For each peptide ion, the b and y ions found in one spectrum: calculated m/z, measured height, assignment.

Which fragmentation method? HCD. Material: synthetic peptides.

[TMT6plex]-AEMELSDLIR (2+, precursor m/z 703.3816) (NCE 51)
mz:175.119 int:100 [y1]
mz:288.203 int:12 [y2]
mz:301.207 int:35 [b1]
mz:401.287 int:35 [y3]
mz:430.250 int:73 [b2]
mz:516.314 int:3 [y4]
mz:561.290 int:38 [b3]
mz:603.346 int:2 [y5]
mz:690.333 int:58 [b4]
mz:716.430 int:2 [y6]
mz:803.417 int:7 [b5]
mz:890.449 int:2 [b6]
mz:1005.476 int:10 [b7]

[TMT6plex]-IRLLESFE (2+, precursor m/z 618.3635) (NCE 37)
mz:148.060 int:63 [y1]
mz:295.129 int:62 [y2]
mz:343.254 int:43 [b1]
mz:363.265 int:18 [b4^2+]
mz:427.787 int:88 [b5^2+]
mz:471.303 int:100 [b6^2+]
mz:499.355 int:15 [b2]
mz:544.837 int:60 [b7^2+]
mz:725.523 int:10 [b4]
mz:854.566 int:57 [b5]
mz:893.473 int:23 [y7]
mz:941.598 int:58 [b6]
mz:1088.667 int:14 [b7]

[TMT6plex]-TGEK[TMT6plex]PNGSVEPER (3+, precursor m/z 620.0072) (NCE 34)
mz:175.119 int:71 [y1]
mz:401.214 int:86 [y3]
mz:437.774 int:43 [b4^2+]
mz:517.282 int:14 [b3]
mz:615.348 int:29 [b8^2+]
mz:664.882 int:29 [b9^2+]
mz:671.370 int:14 [y10^2+]
mz:729.404 int:100 [b10^2+]
mz:842.451 int:29 [b12^2+]

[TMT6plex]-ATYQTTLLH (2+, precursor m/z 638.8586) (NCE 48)
mz:156.077 int:100 [y1]
mz:269.161 int:9 [y2]
mz:301.207 int:29 [b1]
mz:402.255 int:63 [b2]
mz:565.318 int:47 [b3]
mz:693.377 int:39 [b4]
mz:794.425 int:13 [b5]
mz:895.472 int:4 [b6]

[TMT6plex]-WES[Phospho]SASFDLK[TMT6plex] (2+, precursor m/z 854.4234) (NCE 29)
mz:376.276 int:39 [y1]
mz:416.250 int:21 [b1]
mz:489.360 int:100 [y2]
mz:545.292 int:32 [b2]
mz:604.387 int:12 [y3]
mz:751.455 int:9 [y4]
mz:838.487 int:17 [y5]
mz:870.360 int:7 [b5]
mz:909.524 int:9 [y6]
mz:996.556 int:24 [y7]
mz:1163.555 int:5 [y8]
mz:1219.487 int:20 [b8]
mz:1332.571 int:5 [b9]

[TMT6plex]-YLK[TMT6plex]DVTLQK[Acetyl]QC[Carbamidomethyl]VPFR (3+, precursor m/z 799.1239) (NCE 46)
mz:175.119 int:53 [y1]
mz:322.187 int:6 [y2]
mz:393.234 int:56 [b1]
mz:419.240 int:45 [y3]
mz:432.291 int:7 [b3^2+]
mz:489.805 int:100 [b4^2+]
mz:506.318 int:23 [b2]
mz:518.309 int:12 [y4]
mz:539.339 int:18 [b5^2+]
mz:589.863 int:29 [b6^2+]
mz:646.405 int:14 [b7^2+]
mz:678.339 int:10 [y5]
mz:710.434 int:11 [b8^2+]
mz:806.398 int:9 [y6]
mz:976.503 int:6 [y7]
mz:978.602 int:15 [b4]
mz:1077.671 int:4 [b5]
mz:1104.562 int:6 [y8]
mz:1318.694 int:5 [y10]
mz:1417.762 int:5 [y11]

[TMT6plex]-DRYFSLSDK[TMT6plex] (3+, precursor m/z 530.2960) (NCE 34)
mz:251.153 int:28 [b2^2+]
mz:289.671 int:4 [y3^2+]
mz:332.684 int:7 [b3^2+]
mz:345.197 int:16 [b1]
mz:376.276 int:82 [y1]
mz:406.219 int:7 [b4^2+]
mz:449.735 int:24 [b5^2+]
mz:491.303 int:37 [y2]
mz:501.298 int:3 [b2]
mz:506.277 int:18 [b6^2+]
mz:549.793 int:13 [b7^2+]
mz:578.335 int:100 [y3]
mz:607.306 int:79 [b8^2+]
mz:622.845 int:18 [y8^2+]
mz:691.419 int:19 [y4]
mz:778.451 int:15 [y5]
mz:811.430 int:2 [b4]
mz:898.462 int:3 [b5]
mz:925.519 int:3 [y6]
mz:1011.546 int:1 [b6]
mz:1088.583 int:3 [y7]
mz:1213.605 int:3 [b8]

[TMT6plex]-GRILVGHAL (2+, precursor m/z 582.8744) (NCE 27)
mz:203.139 int:3 [y2]
mz:340.198 int:5 [y3]
mz:397.219 int:7 [y4]
mz:413.279 int:3 [b6^2+]
mz:481.809 int:66 [b7^2+]
mz:496.288 int:3 [y5]
mz:517.327 int:100 [b8^2+]
mz:669.461 int:3 [b4]
mz:768.529 int:5 [b5]
mz:825.551 int:5 [b6]

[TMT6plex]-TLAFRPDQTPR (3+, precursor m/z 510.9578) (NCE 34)
mz:175.119 int:29 [y1]
mz:272.172 int:10 [y2]
mz:331.218 int:5 [b1]
mz:357.182 int:14 [y6^2+]
mz:409.758 int:40 [b5^2+]
mz:444.302 int:14 [b2]
mz:501.278 int:61 [y4]
mz:515.339 int:45 [b3]
mz:515.798 int:100 [b7^2+]
mz:579.827 int:20 [b8^2+]
mz:600.828 int:8 [y10^2+]
mz:630.351 int:38 [b9^2+]
mz:662.407 int:11 [b4]
mz:678.877 int:11 [b10^2+]
mz:713.358 int:51 [y6]

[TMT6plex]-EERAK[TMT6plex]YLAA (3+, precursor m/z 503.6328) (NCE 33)
mz:161.092 int:28 [y2]
mz:274.176 int:3 [y3]
mz:322.682 int:23 [b3^2+]
mz:359.213 int:52 [b1]
mz:488.255 int:18 [b2]
mz:511.321 int:47 [y7^2+]
mz:575.843 int:100 [y8^2+]
mz:618.361 int:5 [b6^2+]
mz:674.903 int:7 [b7^2+]
mz:865.534 int:7 [y6]

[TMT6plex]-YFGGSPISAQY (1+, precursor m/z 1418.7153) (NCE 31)
mz:310.140 int:3 [y2]
mz:393.234 int:32 [b1]
mz:468.209 int:2 [y4]
mz:540.302 int:29 [b2]
mz:597.323 int:20 [b3]
mz:654.345 int:33 [b4]
mz:678.346 int:15 [y6]
mz:741.377 int:100 [b5]
mz:765.378 int:1 [y7]
mz:838.430 int:6 [b6]
mz:951.514 int:54 [b7]
mz:1026.489 int:3 [y10]
mz:1038.546 int:49 [b8]
mz:1109.583 int:30 [b9]
mz:1237.641 int:28 [b10]

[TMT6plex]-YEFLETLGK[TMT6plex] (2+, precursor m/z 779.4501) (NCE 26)
mz:376.276 int:39 [y1]
mz:393.234 int:64 [b1]
mz:433.297 int:100 [y2]
mz:522.276 int:95 [b2]
mz:546.381 int:39 [y3]
mz:647.429 int:83 [y4]
mz:669.345 int:58 [b3]
mz:776.472 int:63 [y5]
mz:782.429 int:53 [b4]
mz:889.556 int:45 [y6]
mz:911.471 int:62 [b5]
mz:1012.519 int:31 [b6]
mz:1036.624 int:52 [y7]
mz:1125.603 int:28 [b7]
mz:1165.667 int:36 [y8]
mz:1182.624 int:13 [b8]

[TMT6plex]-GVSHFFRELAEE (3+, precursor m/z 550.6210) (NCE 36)
mz:148.060 int:69 [y1]
mz:277.103 int:3 [y2]
mz:287.192 int:8 [b1]
mz:305.679 int:52 [b4^2+]
mz:348.140 int:1 [y3]
mz:379.213 int:11 [b5^2+]
mz:386.260 int:32 [b2]
mz:452.748 int:3 [b6^2+]
mz:473.292 int:100 [b3]
mz:530.798 int:16 [b7^2+]
mz:595.319 int:63 [b8^2+]
mz:610.351 int:30 [b4]
mz:651.861 int:86 [b9^2+]
mz:687.380 int:81 [b10^2+]
mz:746.368 int:11 [y6]
mz:751.901 int:40 [b11^2+]
mz:757.419 int:4 [b5]
mz:893.436 int:30 [y7]
mz:904.488 int:2 [b6]
mz:1040.505 int:23 [y8]

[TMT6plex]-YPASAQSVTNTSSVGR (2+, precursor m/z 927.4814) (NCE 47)
mz:175.119 int:57 [y1]
mz:232.140 int:18 [y2]
mz:331.209 int:16 [y3]
mz:393.234 int:100 [b1]
mz:418.241 int:18 [y4]
mz:490.286 int:12 [b2]
mz:505.273 int:17 [y5]
mz:561.323 int:21 [b3]
mz:606.321 int:11 [y6]
mz:648.355 int:26 [b4]
mz:719.393 int:19 [b5]
mz:720.363 int:11 [y7]
mz:821.411 int:8 [y8]
mz:847.451 int:14 [b6]
mz:920.480 int:6 [y9]
mz:934.483 int:10 [b7]
mz:1007.512 int:6 [y10]
mz:1461.729 int:5 [y15]